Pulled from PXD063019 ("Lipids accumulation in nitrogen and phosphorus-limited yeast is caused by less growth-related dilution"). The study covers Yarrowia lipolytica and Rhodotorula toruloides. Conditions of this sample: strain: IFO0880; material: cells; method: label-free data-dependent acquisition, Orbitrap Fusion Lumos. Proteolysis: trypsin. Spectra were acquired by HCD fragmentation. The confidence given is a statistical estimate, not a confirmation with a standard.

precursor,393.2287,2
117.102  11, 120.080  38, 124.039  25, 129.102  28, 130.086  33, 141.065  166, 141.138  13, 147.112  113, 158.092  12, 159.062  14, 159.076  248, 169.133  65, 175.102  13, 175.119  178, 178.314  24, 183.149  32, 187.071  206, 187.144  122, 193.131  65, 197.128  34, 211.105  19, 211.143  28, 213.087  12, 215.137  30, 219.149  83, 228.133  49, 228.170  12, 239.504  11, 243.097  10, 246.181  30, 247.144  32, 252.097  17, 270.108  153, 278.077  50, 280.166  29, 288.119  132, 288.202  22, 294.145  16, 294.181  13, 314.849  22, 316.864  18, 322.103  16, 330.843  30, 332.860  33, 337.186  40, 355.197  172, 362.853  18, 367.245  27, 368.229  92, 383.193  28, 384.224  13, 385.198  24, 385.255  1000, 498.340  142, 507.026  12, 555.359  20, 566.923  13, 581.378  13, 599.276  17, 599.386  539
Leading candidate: GETIPIR
Posterior probability: 0.95
Monoisotopic mass: 784.4443 Da | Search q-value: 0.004 | Order not fixed by the main ion series: G1-E2
Assigned peaks: y1-NH3 = 158.092, a2 = 159.076, y1 = 175.119, int IP-CO = 183.149, b2 = 187.071, int TI-CO = 187.144, int TI-H2O = 197.128, int IP = 211.143, int TI = 215.137, b3-H2O = 270.108, b3 = 288.119, y2 = 288.202, y3-H2O = 367.245, y3-NH3 = 368.229, b4-H2O = 383.193, precursor-H2O 2+ = 384.224, y3 = 385.255, y4 = 498.340, y5-H2O = 581.378, y5 = 599.386